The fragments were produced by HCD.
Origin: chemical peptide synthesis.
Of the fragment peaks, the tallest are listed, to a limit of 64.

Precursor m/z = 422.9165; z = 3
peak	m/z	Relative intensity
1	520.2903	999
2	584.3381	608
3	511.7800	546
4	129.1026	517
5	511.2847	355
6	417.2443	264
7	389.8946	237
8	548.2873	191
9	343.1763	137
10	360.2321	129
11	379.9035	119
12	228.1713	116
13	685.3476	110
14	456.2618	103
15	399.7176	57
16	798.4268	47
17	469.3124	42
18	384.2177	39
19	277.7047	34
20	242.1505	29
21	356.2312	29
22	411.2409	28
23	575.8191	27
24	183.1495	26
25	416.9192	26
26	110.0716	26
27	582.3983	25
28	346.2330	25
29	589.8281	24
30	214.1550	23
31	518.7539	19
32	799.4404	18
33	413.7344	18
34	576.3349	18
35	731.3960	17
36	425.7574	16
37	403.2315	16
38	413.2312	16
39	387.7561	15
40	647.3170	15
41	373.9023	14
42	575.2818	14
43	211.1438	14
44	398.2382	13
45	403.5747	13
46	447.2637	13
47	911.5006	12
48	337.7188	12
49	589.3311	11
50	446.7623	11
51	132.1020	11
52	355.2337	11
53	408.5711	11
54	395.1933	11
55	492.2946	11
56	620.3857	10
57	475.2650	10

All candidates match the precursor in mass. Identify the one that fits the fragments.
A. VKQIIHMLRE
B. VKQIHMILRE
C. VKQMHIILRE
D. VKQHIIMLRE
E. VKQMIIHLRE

Result: A, VKQIIHMLRE. The number of matched b and y ions is 15 for A, 11 for B, 8 for C, 10 for D and 8 for E.

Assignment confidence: 0.99
Assigned peaks: 520.2903 -> y8^2, 584.3381 -> y9^2, 511.7800 -> y8-NH3^2, 511.2847 -> y8-H2O^2, 417.2443 -> y3, 389.8946 -> y9^3, 548.2873 -> y4, 343.1763 -> y5^2, 360.2321 -> b6^2, 228.1713 -> b2, 685.3476 -> y5, 456.2618 -> y7^2, 399.7176 -> y6^2, 798.4268 -> y6, 469.3124 -> b4, 242.1505 -> int. QI, 356.2312 -> b3, 575.8191 -> y9-NH3^2, 416.9192 -> parent-H2O^3, 110.0716 -> imm. H, 582.3983 -> b5, 214.1550 -> int. QI-CO, 425.7574 -> b7^2, 211.1438 -> b2-NH3, 355.2337 -> int. QII, 492.2946 -> int. QIIH